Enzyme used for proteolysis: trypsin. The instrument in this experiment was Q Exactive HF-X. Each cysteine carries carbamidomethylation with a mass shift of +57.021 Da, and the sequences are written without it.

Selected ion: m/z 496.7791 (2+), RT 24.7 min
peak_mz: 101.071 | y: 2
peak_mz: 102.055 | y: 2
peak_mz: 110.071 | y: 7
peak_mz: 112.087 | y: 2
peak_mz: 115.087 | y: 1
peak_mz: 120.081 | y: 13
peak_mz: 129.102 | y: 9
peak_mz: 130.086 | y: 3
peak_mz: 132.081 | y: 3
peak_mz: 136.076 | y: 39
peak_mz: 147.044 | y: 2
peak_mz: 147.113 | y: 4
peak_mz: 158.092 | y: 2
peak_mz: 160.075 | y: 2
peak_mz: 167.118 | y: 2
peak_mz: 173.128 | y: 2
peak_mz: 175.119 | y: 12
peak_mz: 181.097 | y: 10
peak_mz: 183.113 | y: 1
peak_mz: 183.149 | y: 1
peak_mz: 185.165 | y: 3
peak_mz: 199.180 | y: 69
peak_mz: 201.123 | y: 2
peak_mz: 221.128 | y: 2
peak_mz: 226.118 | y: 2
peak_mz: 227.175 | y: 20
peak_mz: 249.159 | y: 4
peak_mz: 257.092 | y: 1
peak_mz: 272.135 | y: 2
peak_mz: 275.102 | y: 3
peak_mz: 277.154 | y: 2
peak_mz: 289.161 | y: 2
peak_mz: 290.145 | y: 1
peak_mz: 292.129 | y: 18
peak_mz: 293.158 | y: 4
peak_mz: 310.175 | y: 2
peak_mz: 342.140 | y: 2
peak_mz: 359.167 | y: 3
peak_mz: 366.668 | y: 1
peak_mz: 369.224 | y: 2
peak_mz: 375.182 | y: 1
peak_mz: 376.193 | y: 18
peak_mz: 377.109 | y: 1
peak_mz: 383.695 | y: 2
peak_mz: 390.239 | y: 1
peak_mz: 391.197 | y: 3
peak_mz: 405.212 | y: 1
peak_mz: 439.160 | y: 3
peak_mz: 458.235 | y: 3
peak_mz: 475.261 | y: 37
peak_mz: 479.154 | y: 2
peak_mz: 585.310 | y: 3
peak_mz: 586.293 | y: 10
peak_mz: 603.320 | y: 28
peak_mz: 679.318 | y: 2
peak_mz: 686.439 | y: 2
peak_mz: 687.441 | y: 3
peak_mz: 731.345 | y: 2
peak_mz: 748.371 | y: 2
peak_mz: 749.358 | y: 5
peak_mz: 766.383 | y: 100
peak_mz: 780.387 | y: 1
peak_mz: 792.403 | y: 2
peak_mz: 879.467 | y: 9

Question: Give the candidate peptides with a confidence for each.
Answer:
1) LIYQVSNR (99%)

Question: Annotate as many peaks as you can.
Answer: 101.071 imm Q, 112.087 imm R-NH3, 136.076 imm Y, 158.092 y1-NH3, 175.119 y1, 199.180 a2, 227.175 b2, 249.159 int(IY-CO), 272.135 y2-NH3, 277.154 int(IY), 289.161 y2, 292.129 int(YQ), 293.158 y5-H2O++, 359.167 y3-NH3, 375.182 y6-NH3++, 376.193 y3, 383.695 y6++, 390.239 b3, 391.197 int(YQV), 405.212 int(IYQ), 458.235 y4-NH3, 475.261 y4, 585.310 y5-H2O, 586.293 y5-NH3, 603.320 y5, 748.371 y6-H2O, 749.358 y6-NH3, 766.383 y6, 879.467 y7